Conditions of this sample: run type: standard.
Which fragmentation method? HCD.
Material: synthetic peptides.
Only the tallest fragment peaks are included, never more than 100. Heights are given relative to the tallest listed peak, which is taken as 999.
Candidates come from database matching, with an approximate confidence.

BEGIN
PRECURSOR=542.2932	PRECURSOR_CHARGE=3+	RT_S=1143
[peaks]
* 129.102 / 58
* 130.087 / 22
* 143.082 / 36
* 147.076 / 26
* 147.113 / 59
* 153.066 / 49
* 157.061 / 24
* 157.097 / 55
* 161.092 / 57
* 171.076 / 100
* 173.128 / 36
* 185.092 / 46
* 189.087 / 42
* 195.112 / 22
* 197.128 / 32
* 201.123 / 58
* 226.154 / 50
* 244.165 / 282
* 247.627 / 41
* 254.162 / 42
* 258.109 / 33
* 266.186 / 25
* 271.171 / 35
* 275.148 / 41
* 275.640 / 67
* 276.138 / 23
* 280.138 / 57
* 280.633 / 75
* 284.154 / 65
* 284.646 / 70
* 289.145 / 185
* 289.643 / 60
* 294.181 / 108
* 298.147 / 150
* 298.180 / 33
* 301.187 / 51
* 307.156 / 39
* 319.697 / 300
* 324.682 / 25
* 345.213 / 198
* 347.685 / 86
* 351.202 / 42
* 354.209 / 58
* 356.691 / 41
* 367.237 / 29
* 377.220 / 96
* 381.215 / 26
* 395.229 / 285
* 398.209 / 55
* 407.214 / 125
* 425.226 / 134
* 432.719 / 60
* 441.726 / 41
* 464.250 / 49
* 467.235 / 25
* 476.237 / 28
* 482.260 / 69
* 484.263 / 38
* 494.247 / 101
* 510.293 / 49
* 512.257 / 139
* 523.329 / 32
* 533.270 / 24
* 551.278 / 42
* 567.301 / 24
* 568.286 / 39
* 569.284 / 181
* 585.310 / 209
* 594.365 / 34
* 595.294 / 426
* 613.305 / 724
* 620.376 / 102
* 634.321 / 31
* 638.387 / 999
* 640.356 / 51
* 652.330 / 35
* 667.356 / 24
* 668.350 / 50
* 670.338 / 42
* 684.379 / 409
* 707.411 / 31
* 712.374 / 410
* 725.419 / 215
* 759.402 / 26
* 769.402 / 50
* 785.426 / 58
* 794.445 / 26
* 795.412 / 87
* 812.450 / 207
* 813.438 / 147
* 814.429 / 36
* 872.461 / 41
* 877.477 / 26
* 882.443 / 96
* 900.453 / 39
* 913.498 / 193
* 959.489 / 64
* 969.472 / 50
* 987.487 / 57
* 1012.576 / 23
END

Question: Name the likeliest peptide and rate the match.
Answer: RPGNSTVTSSPPVTPK
P(correct): 99%
Competing matches: none

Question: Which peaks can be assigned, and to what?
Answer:
y1 147.11
y2 244.17
y3 345.21
y5^2+ 271.17
y6 638.39
y6^2+ 319.70
y7 725.42
y8 812.45
y9 913.50
y10 1012.58
b2 254.16
b4 425.23
b5 512.26
b6 613.31
b6^2+ 307.16
b7 712.37
b7^2+ 356.69
b8^2+ 407.21
b9 900.45
b10 987.49
b10^2+ 494.25
y1-H2O 129.10
y1-NH3 130.09
y2-H2O 226.15
y5-H2O 523.33
y6-H2O 620.38
y7-H2O 707.41
y7-H2O^2+ 354.21
y8-H2O 794.45
b5-H2O^2+ 247.63
b6-H2O 595.29
b7-H2O^2+ 347.69
b8-H2O 795.41
b8-H2O^2+ 398.21
b9-H2O 882.44
b9-H2O^2+ 441.73
b10-H2O 969.47
a5 484.26
a6 585.31
a7 684.38
a9 872.46
a10 959.49
SP-CO internal 157.10
ST-CO internal 161.09
ST-H2O internal 171.08
TV-CO internal 173.13
SP internal 185.09
ST internal 189.09
PP internal 195.11
PV internal 197.13
TV internal 201.12
PPV internal 294.18
SPPV internal 381.22
PPVT internal 395.23

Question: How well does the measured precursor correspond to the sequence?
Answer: The error is -0.2 ppm relative to the theoretical m/z of 542.2933.